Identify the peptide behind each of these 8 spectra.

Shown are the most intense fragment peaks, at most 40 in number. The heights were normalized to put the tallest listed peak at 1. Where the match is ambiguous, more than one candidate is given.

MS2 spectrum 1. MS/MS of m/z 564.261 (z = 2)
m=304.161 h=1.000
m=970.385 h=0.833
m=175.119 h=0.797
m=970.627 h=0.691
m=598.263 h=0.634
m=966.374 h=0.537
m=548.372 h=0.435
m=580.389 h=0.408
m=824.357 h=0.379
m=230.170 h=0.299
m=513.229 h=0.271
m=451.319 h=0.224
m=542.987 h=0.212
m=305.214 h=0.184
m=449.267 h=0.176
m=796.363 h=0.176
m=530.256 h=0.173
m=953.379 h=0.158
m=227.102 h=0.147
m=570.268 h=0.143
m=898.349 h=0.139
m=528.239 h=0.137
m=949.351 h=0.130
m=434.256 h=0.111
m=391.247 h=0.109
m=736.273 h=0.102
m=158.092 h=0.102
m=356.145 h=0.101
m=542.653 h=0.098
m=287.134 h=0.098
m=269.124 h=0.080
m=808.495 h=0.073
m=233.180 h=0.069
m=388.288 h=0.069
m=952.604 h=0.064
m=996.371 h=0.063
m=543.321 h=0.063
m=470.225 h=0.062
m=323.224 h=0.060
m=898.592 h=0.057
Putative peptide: [+304.2071]-SGC[+45.9877]PEER
Estimated confidence: fairly confident, 90%
Close rivals: none close
Measured neutral mass: 1126.507 Da
Interpreted peaks: 158.092 is y1-NH3, 175.119 is y1, 227.102 is internal-PE, 287.134 is y2-NH3, 304.161 is y2, 305.214 is whole tag, 356.145 is internal-PEE, 449.267 is b2, 513.229 is y4-NH3, 530.256 is y4, 570.268 is a3, 598.263 is b3, 736.273 is y6, 796.363 is a5, 824.357 is b5

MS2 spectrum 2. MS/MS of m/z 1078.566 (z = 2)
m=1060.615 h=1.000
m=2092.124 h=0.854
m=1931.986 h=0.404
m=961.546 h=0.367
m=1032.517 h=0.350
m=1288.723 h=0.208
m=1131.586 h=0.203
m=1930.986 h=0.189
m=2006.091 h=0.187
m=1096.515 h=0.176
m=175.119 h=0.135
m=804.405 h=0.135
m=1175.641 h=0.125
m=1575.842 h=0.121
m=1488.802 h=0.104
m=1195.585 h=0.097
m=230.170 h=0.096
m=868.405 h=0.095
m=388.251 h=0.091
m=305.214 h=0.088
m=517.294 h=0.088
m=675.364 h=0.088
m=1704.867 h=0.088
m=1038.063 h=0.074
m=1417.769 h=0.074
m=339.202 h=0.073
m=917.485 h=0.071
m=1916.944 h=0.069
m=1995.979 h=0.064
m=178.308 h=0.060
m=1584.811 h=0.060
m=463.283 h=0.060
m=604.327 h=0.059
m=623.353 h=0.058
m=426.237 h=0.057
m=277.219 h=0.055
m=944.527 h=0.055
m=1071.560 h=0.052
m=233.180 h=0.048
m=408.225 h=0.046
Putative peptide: (tmtpro)-M(ox)ESAELDVPIQSIFTR
Estimated confidence: confident, 99%
Close rivals: none close
Theoretical neutral mass: 2155.1156 Da
Bonds covered: 10 of 15
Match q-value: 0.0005
Measured neutral mass: 2155.117 Da
Interpreted peaks: 175.119 is y1, 305.214 is whole tag, 339.202 is internal-PIQ, 426.237 is internal-PIQS, 517.294 is b2-CH4SO, 604.327 is b3-CH4SO, 623.353 is y5, 675.364 is b4-CH4SO, 804.405 is b5-CH4SO, 868.405 is b5, 917.485 is b6-CH4SO, 944.527 is y8-NH3, 961.546 is y8, 1032.517 is b7-CH4SO, 1060.615 is y9, 1096.515 is b7, 1131.586 is b8-CH4SO, 1175.641 is y10, 1195.585 is b8, 1288.723 is y11, 1417.769 is y12, 1488.802 is y13, 1575.842 is y14, 1704.867 is y15

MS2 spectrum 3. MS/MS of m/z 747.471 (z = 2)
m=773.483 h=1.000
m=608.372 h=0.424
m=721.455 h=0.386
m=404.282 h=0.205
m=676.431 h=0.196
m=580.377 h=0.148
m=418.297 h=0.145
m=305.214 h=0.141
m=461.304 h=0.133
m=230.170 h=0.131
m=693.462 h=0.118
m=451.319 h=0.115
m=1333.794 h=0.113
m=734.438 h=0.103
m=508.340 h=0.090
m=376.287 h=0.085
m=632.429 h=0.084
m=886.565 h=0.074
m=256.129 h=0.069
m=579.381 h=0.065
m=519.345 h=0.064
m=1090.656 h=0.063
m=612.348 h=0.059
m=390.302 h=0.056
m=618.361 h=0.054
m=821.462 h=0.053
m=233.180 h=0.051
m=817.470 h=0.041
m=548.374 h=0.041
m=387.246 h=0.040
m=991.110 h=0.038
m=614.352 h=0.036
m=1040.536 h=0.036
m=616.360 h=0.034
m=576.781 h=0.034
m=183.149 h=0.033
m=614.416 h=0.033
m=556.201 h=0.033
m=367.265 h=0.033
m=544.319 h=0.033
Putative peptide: (tmtpro)-VGFLPPAGK(tmtpro)
Estimated confidence: confident, 99%
Close rivals: none close
Theoretical neutral mass: 1492.9263 Da
Bonds covered: 8 of 8
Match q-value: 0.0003
Measured neutral mass: 1492.927 Da
Interpreted peaks: 305.214 is whole tag, 376.287 is a1, 387.246 is y5^2, 404.282 is b1, 451.319 is y1, 461.304 is b2, 508.340 is y2, 579.381 is y3, 580.377 is a3, 608.372 is b3, 676.431 is y4, 693.462 is a4, 721.455 is b4, 773.483 is y5, 886.565 is y6, 1090.656 is y8

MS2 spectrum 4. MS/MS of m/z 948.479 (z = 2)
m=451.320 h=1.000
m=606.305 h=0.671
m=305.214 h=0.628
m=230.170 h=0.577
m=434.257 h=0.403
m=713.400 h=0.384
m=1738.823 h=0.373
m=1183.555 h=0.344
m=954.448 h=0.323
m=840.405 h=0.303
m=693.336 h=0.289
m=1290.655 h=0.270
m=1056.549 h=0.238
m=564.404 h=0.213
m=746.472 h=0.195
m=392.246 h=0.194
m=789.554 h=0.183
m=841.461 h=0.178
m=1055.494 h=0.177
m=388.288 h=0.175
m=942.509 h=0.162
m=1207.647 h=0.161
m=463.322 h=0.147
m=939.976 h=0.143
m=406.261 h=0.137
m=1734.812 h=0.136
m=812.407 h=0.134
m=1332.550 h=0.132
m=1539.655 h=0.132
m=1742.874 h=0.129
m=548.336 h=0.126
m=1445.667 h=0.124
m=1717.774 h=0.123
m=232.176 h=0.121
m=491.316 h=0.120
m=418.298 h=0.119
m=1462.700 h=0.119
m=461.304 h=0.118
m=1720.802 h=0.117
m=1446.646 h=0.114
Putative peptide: [+304.2071]-EGDSFNTQC[+45.9877]LK[+304.2071]
Estimated confidence: fairly confident, 90%
Close rivals: none close
Measured neutral mass: 1894.943 Da
Interpreted peaks: 305.214 is whole tag, 406.261 is a1, 434.257 is b1, 451.320 is y1, 564.404 is y2, 606.305 is b3, 693.336 is b4, 713.400 is y3, 812.407 is a5, 840.405 is b5, 841.461 is y4, 942.509 is y5, 954.448 is b6, 1055.494 is b7, 1056.549 is y6, 1183.555 is b8, 1290.655 is y8, 1332.550 is b9, 1445.667 is y10-NH3, 1462.700 is y10

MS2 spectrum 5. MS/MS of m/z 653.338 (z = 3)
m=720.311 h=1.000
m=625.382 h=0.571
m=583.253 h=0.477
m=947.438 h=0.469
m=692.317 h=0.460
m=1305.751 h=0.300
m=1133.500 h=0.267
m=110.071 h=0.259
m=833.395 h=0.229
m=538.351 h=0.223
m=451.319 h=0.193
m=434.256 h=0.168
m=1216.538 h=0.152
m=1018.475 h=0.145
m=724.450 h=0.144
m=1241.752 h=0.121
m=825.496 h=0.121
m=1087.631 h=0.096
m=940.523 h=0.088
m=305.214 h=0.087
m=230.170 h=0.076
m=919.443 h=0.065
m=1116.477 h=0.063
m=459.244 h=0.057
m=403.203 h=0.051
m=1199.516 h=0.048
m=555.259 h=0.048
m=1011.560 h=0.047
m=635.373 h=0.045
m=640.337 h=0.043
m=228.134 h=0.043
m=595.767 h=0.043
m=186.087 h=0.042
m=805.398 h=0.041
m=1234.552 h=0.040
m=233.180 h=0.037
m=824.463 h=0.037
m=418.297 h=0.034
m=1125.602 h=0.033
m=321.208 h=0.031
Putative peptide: [+304.2071]-EC[+45.9877]HLNADTVSSK[+304.2071]
Estimated confidence: fairly confident, 90%
Close rivals: none close
Measured neutral mass: 1956.992 Da
Interpreted peaks: 110.071 is immonium H, 186.087 is internal-NA, 228.134 is internal-LN, 305.214 is whole tag, 434.256 is b1, 451.319 is y1, 538.351 is y2, 555.259 is a2, 583.253 is b2, 625.382 is y3, 692.317 is a3, 720.311 is b3, 724.450 is y4, 805.398 is a4, 825.496 is y5, 833.395 is b4, 919.443 is a5, 940.523 is y6, 947.438 is b5, 1011.560 is y7, 1018.475 is b6, 1116.477 is b7-NH3, 1125.602 is y8, 1133.500 is b7, 1216.538 is b8-H2O, 1234.552 is b8

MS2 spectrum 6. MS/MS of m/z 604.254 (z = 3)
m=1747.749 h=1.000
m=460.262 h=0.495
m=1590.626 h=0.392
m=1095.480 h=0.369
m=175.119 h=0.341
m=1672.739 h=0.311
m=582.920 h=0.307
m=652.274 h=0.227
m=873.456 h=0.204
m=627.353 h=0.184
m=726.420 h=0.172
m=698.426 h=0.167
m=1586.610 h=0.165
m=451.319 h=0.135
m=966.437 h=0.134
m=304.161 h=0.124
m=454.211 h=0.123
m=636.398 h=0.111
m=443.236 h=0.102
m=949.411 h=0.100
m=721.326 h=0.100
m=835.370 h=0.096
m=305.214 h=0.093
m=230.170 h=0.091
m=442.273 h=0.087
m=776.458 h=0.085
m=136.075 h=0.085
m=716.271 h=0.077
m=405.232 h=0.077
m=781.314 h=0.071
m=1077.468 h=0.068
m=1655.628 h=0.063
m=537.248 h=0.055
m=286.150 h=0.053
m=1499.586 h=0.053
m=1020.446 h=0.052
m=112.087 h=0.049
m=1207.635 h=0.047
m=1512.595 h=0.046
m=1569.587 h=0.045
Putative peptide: [+304.2071]-C[+45.9877]M[+15.9949]DENNYDRER
Estimated confidence: fairly confident, 90%
Close rivals: none close
Measured neutral mass: 1809.740 Da
Interpreted peaks: 112.087 is immonium R-NH3, 136.075 is immonium Y, 175.119 is y1, 286.150 is y2-H2O, 304.161 is y2, 305.214 is whole tag, 443.236 is y3-NH3, 454.211 is b1, 460.262 is y3, 537.248 is b2-CH4SO, 582.920 is precursor-CH4SO^3, 652.274 is b3-CH4SO, 716.271 is b3, 721.326 is y5-NH3, 781.314 is b4-CH4SO, 835.370 is y6-NH3, 949.411 is y7-NH3, 966.437 is y7, 1077.468 is y8-H2O, 1095.480 is y8

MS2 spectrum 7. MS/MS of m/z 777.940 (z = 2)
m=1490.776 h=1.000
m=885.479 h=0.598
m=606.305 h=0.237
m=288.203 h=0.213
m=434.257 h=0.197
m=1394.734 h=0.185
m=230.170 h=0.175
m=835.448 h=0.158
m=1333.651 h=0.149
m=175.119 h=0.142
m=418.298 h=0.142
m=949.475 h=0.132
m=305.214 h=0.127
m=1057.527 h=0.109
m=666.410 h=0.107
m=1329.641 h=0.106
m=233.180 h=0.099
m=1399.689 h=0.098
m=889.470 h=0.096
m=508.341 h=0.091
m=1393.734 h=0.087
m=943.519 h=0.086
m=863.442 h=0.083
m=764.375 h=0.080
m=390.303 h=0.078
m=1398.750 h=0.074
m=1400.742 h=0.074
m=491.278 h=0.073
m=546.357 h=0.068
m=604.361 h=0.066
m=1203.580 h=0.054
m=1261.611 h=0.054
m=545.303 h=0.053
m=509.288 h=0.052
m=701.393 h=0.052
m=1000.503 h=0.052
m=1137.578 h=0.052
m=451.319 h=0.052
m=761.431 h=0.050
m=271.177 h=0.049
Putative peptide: (tmtpro)-LQNNDSAGK(tmtpro)
Estimated confidence: fairly confident, 90%
Close rivals: none close
Theoretical neutral mass: 1553.8659 Da
Bonds covered: 5 of 8
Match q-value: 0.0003
Measured neutral mass: 1553.865 Da
Interpreted peaks: 305.214 is whole tag, 390.303 is a1, 418.298 is b1, 451.319 is y1, 508.341 is y2, 546.357 is b2, 666.410 is y4, 889.470 is b5, 1137.578 is y8

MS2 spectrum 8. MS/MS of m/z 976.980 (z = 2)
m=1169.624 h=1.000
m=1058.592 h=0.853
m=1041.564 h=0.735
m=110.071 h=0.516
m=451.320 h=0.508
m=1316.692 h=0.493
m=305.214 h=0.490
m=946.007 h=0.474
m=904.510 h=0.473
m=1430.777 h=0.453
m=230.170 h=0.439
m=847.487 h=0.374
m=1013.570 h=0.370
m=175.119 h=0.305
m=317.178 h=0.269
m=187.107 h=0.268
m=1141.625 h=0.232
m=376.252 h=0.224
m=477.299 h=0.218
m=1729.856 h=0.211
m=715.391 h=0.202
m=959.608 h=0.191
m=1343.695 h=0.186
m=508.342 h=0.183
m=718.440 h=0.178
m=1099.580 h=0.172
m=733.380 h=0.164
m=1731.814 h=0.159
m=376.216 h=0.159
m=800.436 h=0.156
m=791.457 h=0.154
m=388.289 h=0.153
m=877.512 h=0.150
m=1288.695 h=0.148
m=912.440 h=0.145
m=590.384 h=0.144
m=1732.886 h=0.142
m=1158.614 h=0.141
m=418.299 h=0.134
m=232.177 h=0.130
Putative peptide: [+304.2071]-ATLQEGHQFLC[+45.9877]STPA
Estimated confidence: fairly confident, 90%
Close rivals: none close
Measured neutral mass: 1951.945 Da
Interpreted peaks: 110.071 is immonium H, 187.107 is y2, 305.214 is whole tag, 376.252 is b1, 477.299 is b2, 590.384 is b3, 715.391 is b10^2, 718.440 is b4, 847.487 is b5, 904.510 is b6, 1013.570 is a7, 1041.564 is b7, 1141.625 is a8, 1169.624 is b8, 1288.695 is a9, 1316.692 is b9

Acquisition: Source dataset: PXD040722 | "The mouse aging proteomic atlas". Sample origin: Mus musculus. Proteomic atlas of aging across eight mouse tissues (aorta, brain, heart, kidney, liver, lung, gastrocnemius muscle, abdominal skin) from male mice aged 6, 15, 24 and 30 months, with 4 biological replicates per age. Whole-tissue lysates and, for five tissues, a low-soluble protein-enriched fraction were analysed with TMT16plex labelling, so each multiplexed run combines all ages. Protease used: trypsin. Source instrument: Orbitrap Fusion Lumos.